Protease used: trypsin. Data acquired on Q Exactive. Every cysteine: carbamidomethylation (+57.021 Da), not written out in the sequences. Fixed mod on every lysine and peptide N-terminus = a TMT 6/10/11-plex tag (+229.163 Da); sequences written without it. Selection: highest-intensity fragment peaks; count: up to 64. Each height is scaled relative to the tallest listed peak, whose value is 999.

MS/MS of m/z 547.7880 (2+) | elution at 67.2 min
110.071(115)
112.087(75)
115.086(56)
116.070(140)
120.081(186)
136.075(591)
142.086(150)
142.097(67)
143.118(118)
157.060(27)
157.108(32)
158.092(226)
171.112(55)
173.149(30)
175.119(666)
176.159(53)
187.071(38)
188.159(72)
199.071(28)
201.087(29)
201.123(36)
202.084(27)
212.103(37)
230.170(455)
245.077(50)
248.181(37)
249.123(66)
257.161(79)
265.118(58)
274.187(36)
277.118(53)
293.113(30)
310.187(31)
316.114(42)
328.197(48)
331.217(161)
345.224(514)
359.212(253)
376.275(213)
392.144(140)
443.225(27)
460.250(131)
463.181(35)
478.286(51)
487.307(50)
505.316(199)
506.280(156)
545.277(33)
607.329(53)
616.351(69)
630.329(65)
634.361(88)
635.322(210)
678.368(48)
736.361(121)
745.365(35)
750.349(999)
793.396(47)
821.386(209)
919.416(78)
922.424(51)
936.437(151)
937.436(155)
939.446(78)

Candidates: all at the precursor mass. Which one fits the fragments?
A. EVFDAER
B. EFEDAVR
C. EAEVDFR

Candidate B. Matched b and y ions: 3 for A, 10 for B and 3 for C.

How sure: near certain, 99%
Ions assigned: 112.087 is imm(R-NH3), 120.081 is imm(F), 143.118 is int(AV-CO), 157.108 is y1-H2O, 158.092 is y1-NH3, 171.112 is int(AV), 175.119 is y1, 187.071 is int(DA), 230.170 is tag ion, 245.077 is int(ED), 249.123 is int(FE-CO), 257.161 is y2-NH3, 274.187 is y2, 277.118 is int(FE), 316.114 is int(EDA), 328.197 is y3-NH3, 331.217 is a1, 345.224 is y3, 359.212 is b1, 392.144 is int(FED), 443.225 is y4-NH3, 460.250 is y4, 463.181 is int(FEDA), 478.286 is a2, 506.280 is b2, 607.329 is a3, 635.322 is b3, 736.361 is y6, 750.349 is b4, 793.396 is a5, 821.386 is b5